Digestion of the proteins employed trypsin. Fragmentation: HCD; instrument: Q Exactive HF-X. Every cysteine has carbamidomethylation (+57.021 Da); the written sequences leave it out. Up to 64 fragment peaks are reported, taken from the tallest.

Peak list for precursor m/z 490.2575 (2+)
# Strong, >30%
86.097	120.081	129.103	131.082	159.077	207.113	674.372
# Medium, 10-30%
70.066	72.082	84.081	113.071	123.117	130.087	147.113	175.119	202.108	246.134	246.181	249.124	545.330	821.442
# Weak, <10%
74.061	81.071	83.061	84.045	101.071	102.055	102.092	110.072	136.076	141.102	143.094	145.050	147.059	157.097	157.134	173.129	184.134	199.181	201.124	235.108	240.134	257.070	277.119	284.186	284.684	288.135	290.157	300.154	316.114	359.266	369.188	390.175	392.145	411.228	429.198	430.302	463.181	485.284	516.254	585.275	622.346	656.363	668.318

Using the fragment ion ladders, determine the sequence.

A neutral mass of 978.500 Da follows from the precursor at m/z 490.2575 with charge 2+.

y ladder, starting at 19.018 for water plus a proton, read from the C-terminus:
y1 147.113: +128.095 = K
y2 246.181: +99.068 = V
y3 359.266: +113.085 = L/I
y4 430.302: +71.036 = A
y5 545.330: +115.028 = D
y6 674.372: +129.042 = E
y7 821.442: +147.070 = F
The gap from the last y ion to the whole peptide (MH+) is 158.07, which corresponds to a gap consistent with A + S, or G + T

So far the sequence reads <gap 158.07>FEDALVK, with masses in place of the unread parts. L = Leu or Ile.

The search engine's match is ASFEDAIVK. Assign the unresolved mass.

158.07 = AS (calculated 158.069)
Total: 978.502 Da calculated, 978.500 Da from the precursor.

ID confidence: almost certain
Peak assignments:
72.082  Imm-V
84.045  Imm-E-18
84.081  Imm-K-17
86.097  Imm-L/I
102.055  Imm-E
120.081  Imm-F
129.103  y1-18
130.087  y1-17
131.082  a2
147.113  y1
159.077  b2
207.113  int SF-28
235.108  int SF
246.181  y2
249.124  int FE-28
277.119  int FE
288.135  b3-18
300.154  int DAI
316.114  int EDA
359.266  y3
392.145  int FED
411.228  y7(2+)
429.198  int EDAI
430.302  y4
463.181  int FEDA
545.330  y5
656.363  y6-18
674.372  y6
821.442  y7